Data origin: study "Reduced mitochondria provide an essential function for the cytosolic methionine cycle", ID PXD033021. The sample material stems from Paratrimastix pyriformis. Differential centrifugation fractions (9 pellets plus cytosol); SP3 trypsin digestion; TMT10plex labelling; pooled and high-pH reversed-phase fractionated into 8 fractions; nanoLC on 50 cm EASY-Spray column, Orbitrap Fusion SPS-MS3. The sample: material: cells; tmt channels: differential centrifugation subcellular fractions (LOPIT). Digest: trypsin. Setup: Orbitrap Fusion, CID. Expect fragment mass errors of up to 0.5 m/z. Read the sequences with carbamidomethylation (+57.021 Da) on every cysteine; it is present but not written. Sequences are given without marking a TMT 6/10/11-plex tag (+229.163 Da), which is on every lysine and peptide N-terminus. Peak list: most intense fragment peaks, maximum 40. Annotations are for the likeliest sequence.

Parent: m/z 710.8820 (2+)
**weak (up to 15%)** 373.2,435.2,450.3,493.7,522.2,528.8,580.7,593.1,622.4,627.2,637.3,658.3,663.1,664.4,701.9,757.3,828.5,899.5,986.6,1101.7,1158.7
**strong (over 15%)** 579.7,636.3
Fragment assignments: 435.2 [y4], 522.2 [y5], 593.1 [y6], 664.4 [y7], 658.3 [b4], 757.3 [b5], 828.5 [b6], 899.5 [b7], 986.6 [b8], 1101.7 [b9], 1158.7 [b10], 701.9 [prec-H2O^2]
Sequence: LSDIVAASDGIM
Match probability: 0.99
Runners-up: none close
Modifications: only the fixed ones | Formula: C58[13C]4H106N13[15N]O21S | Calculated mass: 1419.7482 Da | Error: +0.9 ppm | Matched intensity: 24% | Termini: one end was not made by the enzyme